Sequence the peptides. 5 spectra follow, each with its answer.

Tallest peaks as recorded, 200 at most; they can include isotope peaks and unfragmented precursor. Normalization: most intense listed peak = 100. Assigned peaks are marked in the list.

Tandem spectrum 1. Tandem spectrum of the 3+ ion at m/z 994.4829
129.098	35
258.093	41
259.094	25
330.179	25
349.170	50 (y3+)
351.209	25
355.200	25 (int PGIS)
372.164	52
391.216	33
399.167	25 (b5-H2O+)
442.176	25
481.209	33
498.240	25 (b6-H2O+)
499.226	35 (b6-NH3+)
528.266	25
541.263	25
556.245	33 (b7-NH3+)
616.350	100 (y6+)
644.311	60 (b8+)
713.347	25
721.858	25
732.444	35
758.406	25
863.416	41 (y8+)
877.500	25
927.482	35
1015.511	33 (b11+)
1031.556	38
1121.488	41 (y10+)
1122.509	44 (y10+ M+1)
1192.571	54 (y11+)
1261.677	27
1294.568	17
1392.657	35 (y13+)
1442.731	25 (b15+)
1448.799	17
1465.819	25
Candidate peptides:
* QSGGSVGALEELENAFSLAEESC(cam)PGISDK, fairly confident
Intensity explained: 50%
Residues the ladder does not order: Q1-A8, L9-E11, L12-A15, S17-L18, S22-C23, P24-I26, S27-K29

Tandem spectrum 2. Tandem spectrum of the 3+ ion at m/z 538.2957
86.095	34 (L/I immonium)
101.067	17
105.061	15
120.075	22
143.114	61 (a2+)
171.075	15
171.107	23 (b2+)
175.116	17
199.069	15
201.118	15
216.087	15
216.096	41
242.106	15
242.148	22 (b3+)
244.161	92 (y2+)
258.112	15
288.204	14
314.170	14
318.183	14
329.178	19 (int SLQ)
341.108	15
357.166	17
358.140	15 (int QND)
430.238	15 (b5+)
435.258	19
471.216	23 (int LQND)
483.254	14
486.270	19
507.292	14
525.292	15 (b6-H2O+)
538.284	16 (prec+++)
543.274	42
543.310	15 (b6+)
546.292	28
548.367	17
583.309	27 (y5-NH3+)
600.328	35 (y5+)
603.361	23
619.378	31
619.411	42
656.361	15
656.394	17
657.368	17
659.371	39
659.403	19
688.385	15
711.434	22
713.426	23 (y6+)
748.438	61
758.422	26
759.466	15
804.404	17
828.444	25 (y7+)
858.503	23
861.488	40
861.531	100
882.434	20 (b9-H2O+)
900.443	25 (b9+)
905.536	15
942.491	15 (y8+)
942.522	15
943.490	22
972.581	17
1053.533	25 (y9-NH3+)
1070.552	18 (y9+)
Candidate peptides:
* GLATSLQNDLQEVPK, confident
Intensity explained: 36%
Residues the ladder does not order: G1-L2, T4-S5, Q11-V13, P14-K15

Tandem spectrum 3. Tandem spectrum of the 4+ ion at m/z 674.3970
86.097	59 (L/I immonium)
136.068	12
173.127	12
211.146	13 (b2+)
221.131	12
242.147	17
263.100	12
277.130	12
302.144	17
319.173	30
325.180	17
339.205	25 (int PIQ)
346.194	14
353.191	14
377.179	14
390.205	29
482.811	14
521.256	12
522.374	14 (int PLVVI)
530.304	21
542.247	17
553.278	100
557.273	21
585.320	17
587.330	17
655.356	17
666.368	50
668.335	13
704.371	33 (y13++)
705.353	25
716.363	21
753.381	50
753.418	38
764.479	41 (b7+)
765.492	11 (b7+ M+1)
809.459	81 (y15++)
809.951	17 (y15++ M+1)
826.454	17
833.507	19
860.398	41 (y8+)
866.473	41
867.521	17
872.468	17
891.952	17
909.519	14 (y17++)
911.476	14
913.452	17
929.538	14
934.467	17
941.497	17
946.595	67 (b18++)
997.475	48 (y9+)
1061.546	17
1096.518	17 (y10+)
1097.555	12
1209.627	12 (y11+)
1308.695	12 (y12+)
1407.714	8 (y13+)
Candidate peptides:
* LPIQLQALSLPLVVIVHGNQDNNAK, fairly confident
Intensity explained: 37%
Residues the ladder does not order: L1-P2, I3-A7, S9-L10, P11-L12, N19-K25

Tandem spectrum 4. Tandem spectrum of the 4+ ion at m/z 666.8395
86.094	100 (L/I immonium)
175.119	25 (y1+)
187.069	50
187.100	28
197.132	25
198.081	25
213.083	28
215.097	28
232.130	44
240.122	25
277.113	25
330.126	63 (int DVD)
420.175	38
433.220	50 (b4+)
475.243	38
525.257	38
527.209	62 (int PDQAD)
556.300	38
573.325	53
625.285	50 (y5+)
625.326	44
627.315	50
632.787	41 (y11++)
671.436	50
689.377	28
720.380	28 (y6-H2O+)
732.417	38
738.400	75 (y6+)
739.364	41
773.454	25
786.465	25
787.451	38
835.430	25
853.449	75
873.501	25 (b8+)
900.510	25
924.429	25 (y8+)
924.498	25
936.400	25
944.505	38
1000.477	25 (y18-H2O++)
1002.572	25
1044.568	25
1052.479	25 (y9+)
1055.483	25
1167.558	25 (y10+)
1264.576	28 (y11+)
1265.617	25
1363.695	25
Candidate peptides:
* AFVDVDLLLGEIDPDQADITYEGR, fairly confident
Intensity explained: 36%
Residues the ladder does not order: A1-D4, V5-L8, L9-D13, A17-D18, T20-G23

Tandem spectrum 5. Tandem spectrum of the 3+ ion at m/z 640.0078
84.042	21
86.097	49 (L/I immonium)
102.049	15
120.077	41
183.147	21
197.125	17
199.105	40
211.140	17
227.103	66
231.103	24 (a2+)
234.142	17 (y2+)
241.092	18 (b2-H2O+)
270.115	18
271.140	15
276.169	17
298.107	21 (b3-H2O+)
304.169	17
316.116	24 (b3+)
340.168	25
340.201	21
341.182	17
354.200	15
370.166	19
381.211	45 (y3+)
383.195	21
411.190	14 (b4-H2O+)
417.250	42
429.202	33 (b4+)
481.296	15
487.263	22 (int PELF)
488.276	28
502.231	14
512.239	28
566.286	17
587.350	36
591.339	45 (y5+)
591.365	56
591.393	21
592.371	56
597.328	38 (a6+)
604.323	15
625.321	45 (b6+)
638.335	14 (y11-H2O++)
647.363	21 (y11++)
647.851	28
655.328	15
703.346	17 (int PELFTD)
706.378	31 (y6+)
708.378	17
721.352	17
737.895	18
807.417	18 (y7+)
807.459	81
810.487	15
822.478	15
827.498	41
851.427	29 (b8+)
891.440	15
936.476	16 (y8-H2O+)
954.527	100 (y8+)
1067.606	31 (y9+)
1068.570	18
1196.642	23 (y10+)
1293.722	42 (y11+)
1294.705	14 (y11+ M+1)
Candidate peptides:
* EEGLPVPELFTDPLFSK, confident
Intensity explained: 42%
Residues the ladder does not order: E1-G3, P5-V6, P13-L14, S16-K17

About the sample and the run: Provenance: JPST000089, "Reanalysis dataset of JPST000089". The sample under study is from Homo sapiens. The digest was prepared with trypsin. The measurements were made on TripleTOF 5600.